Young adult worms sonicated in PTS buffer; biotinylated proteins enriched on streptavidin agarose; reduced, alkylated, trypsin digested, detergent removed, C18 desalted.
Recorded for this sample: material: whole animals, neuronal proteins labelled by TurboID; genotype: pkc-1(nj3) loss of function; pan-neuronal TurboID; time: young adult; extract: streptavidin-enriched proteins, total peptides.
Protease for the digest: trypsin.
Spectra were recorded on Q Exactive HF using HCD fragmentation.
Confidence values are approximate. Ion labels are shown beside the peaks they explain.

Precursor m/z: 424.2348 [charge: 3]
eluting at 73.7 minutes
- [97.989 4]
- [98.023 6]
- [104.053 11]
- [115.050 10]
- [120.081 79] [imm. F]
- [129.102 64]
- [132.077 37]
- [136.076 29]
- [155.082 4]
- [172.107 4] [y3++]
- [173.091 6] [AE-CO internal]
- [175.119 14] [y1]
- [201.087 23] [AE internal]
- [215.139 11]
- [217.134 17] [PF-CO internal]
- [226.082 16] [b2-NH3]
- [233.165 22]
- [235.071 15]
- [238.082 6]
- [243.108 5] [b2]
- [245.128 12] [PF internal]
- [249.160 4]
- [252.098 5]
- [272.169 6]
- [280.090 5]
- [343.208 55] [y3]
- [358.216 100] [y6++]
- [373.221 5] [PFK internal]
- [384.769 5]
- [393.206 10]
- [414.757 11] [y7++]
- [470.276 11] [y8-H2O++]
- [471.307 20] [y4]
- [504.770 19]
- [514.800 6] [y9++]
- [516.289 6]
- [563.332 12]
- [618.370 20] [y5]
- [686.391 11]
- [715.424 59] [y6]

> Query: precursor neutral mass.
1269.683 Da, from (m/z − 1.00728) × 3.

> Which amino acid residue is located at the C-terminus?
Arginine, R.

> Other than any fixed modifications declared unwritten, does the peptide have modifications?
No.

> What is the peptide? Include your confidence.
#1 NQAEIPFKPAR, 99%

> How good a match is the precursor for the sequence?
Compared with the calculated m/z (424.2349), the error amounts to -0.3 ppm.